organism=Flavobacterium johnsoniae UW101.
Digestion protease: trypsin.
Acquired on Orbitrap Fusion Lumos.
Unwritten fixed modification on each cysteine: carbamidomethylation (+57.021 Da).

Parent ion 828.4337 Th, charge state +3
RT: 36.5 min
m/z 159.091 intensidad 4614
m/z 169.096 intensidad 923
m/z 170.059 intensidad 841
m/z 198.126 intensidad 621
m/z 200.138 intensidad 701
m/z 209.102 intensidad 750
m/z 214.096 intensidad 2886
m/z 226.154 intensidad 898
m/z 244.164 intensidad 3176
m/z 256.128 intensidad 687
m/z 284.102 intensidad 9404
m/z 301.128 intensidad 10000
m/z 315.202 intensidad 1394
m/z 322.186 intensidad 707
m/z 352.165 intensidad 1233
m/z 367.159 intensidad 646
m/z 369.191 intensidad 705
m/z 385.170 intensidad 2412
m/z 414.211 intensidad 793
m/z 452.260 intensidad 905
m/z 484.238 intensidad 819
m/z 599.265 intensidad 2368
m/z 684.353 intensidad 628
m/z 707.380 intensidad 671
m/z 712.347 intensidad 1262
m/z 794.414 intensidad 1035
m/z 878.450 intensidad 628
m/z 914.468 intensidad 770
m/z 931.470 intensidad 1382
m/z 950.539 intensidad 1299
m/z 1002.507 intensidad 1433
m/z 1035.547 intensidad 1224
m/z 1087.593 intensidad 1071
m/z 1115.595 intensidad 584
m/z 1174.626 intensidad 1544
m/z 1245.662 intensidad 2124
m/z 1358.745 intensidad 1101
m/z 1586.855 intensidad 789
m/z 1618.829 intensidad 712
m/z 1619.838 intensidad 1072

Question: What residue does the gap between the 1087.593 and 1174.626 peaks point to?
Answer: A residue mass of 87.032, that of serine (S), matches the observed gap of 87.033.

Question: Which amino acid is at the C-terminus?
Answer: Lysine, written K.

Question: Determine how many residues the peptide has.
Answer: The peptide has 23 residues.

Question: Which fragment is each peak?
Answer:
m/z 301.128: b2
m/z 284.102: b2-NH3
m/z 159.091: immonium W
m/z 244.164: y2
m/z 385.170: internal PASE
m/z 599.265: internal PASEVD
m/z 1245.662: y12
m/z 1174.626: y11
m/z 315.202: y3
m/z 950.539: y9
m/z 1035.547: y20++
m/z 1358.745: y13
m/z 1087.593: y10
m/z 169.096: internal PA
m/z 452.260: y4
m/z 226.154: y2-H2O
m/z 484.238: internal PASEV
m/z 414.211: b3
m/z 1586.855: y15
m/z 209.102: internal HA
m/z 322.186: internal LHA
m/z 256.128: internal PAS

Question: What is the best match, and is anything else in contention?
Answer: WNIPASEVDLIASHGQTVLHAPK, 99%